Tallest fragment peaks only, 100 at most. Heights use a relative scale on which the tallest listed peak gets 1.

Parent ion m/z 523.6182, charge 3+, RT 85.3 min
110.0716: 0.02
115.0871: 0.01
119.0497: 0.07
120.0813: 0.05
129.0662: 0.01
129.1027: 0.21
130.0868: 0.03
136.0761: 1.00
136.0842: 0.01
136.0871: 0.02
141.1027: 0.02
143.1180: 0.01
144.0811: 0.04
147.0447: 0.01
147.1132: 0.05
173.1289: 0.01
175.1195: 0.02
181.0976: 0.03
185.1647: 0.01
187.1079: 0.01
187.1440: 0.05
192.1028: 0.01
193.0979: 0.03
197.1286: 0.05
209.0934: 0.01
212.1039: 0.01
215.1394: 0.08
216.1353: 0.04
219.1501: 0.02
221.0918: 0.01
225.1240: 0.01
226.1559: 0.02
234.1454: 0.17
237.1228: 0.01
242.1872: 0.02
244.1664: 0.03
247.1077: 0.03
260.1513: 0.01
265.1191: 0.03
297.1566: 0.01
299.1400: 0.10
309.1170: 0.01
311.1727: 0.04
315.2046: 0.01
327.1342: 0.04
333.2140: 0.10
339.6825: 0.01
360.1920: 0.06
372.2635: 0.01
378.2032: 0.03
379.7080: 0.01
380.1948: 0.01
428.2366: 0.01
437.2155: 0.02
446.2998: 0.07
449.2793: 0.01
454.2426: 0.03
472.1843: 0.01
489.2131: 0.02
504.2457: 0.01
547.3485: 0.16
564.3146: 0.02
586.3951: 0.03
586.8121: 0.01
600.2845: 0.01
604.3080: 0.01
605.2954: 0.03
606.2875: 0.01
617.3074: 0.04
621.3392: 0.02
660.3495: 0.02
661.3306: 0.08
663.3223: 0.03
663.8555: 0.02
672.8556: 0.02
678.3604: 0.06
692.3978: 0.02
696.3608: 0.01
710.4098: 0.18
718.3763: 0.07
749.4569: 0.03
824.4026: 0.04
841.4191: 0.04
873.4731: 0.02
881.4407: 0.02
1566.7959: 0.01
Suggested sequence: EIKPNGGYYTLVSK (confidence 0.99)
Modified residues: none | Chemical formula: C72H113N17O22 | Monoisotopic mass: 1567.8246 Da | Bond coverage: 8 of 13 | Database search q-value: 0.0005 | Protein's organism: Mus musculus | Order taken from the database: E1-I2, K3-G7
Fragment assignments:
ion	m/z
y1-H2O	129.1027
y1-NH3	130.0868
Imm-Y	136.0761
y1	147.1132
int VS	187.1079
int GY-CO	193.0979
int PN	212.1039
a2	215.1394
y2-H2O	216.1353
int GY	221.0918
b2-H2O	225.1240
int KP	226.1559
y2	234.1454
int YT-CO	237.1228
int IK	242.1872
int YT-H2O	247.1077
int YT	265.1191
int YY-CO	299.1400
b6-H2O^2	311.1727
y3-H2O	315.2046
int YY	327.1342
y3	333.2140
b7-H2O^2	339.6825
int YTL-H2O	360.1920
int YTL	378.2032
y7-H2O^2	428.2366
y4	446.2998
int PNGGY	489.2131
y5	547.3485
b5-H2O	564.3146
b6-H2O	621.3392
y12^2	663.8555
b7-H2O	678.3604
y6-H2O	692.3978
y6	710.4098
b8-H2O	841.4191
y7	873.4731

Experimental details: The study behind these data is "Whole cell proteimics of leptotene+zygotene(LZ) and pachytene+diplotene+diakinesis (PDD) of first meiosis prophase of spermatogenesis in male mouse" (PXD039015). The sample originates from Mus musculus. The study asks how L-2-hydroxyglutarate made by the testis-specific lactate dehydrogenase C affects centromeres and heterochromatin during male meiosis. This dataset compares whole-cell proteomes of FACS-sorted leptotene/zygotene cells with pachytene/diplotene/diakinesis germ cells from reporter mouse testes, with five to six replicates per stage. Proteins were cut into peptides with trypsin. The instrument in this experiment was Q Exactive Plus; ions were fragmented by HCD.